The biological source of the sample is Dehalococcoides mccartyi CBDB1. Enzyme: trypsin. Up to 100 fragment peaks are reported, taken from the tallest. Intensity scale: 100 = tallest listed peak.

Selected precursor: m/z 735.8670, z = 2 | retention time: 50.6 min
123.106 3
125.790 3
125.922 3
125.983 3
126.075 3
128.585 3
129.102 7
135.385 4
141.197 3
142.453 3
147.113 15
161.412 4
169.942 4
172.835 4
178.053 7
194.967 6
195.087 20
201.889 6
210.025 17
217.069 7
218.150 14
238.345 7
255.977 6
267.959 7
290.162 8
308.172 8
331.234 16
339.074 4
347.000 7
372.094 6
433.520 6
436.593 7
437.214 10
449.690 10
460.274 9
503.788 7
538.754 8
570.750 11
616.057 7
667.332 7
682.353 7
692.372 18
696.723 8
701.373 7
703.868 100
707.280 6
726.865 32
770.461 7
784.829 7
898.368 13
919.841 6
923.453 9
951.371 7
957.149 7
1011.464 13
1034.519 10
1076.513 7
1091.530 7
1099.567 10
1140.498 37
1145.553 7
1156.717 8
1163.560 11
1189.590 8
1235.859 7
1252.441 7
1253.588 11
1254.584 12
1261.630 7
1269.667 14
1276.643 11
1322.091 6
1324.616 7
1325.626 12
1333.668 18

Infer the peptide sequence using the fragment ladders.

Precursor neutral mass is 1469.719 Da (m/z 735.8670, charge state 2+).

y ladder from the C-terminus, baseline water + proton = 19.018:
y1 147.113: +128.095 = K
y2 218.150: +71.037 = A
y3 331.234: +113.084 = L/I
y4 460.274: +129.040 = E
y 1034.519: +574.245 = a gap, left open
y 1163.560: +129.041 = E
y 1276.643: +113.083 = L/I
y 1333.668: +57.025 = G
Last y ion to MH+: 137.06 = H

The b series goes from the N-terminus, and its starting value is a proton (1.007):
b2 195.087: +194.080 = a gap consistent with G + H
b3 308.172: +113.085 = L/I
b4 437.214: +129.042 = E
b 898.368: +461.154 = a gap, left open
b 1011.464: +113.096 = L/I
b 1140.498: +129.034 = E
b 1253.588: +113.090 = L/I
b 1324.616: +71.028 = A
From the final b ion to the full peptide (MH+, water subtracted): 128.10 = K

These singly charged ions give only part of the sequence: HGLE[461.154]LELAK. I and L are not distinguished.

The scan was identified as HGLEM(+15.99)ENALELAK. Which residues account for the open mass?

The gap of 461.154 is M(+15.99)ENA, calculated 461.158.
Whole peptide: calculated 1469.718 Da, measured 1469.719.

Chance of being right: 0.99
Peak identities: 129.102: y1-H2O, 147.113: y1, 195.087: b2, 218.150: y2, 290.162: b3-H2O, 308.172: b3, 331.234: y3, 437.214: b4, 449.690: b8++, 460.274: y4, 570.750: b10++, 667.332: y12++, 703.868: parent-CH4SO++, 726.865: parent-H2O++, 898.368: b8, 1011.464: b9, 1034.519: y9, 1099.567: y10-CH4SO, 1140.498: b10, 1145.553: y10-H2O, 1163.560: y10, 1189.590: b11-CH4SO, 1253.588: b11, 1254.584: b11 isotope, 1269.667: y12-CH4SO, 1276.643: y11, 1324.616: b12, 1333.668: y12